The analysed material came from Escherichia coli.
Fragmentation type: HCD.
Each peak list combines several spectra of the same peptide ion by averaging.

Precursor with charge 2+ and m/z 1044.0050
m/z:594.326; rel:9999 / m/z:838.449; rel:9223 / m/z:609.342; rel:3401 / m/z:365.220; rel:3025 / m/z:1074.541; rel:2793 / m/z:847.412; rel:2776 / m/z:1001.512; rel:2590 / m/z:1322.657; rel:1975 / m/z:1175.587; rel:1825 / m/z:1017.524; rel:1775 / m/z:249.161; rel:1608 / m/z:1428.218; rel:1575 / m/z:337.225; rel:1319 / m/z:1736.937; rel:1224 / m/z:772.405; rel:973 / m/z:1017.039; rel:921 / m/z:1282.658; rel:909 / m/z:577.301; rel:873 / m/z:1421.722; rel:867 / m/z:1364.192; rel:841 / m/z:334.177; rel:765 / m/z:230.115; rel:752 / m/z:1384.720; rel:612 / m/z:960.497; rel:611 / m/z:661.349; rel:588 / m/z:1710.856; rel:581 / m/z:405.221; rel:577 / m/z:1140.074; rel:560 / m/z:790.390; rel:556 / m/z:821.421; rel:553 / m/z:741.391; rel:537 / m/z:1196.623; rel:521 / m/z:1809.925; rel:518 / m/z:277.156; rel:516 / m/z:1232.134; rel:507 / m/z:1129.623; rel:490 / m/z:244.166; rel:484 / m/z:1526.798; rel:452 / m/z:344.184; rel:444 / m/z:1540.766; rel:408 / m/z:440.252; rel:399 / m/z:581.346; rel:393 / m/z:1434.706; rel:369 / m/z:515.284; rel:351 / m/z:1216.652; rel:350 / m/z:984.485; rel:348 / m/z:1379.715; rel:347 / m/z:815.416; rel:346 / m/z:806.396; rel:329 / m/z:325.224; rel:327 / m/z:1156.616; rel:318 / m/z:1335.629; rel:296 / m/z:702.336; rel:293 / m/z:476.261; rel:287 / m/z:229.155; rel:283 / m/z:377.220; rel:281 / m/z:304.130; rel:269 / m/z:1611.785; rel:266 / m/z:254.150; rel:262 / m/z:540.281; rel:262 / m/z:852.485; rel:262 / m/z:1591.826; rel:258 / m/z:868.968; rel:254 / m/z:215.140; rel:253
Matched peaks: 244.166 is y2 +PK, 702.336 is y6, 815.416 is y7 +I, 1156.616 is y10 +LDI, 1384.720 is y12 +DL, 325.224 is y3-H2O, 440.252 is y4-H2O
Sequence: SEESNGVDLLDIIDEDVPK
ID confidence: probable
Intensity explained: 4%; Cleavages seen: 5 of 18; Order taken from the database: S1-V7, D8-L9, L10-I12, D14-V17, P18-K19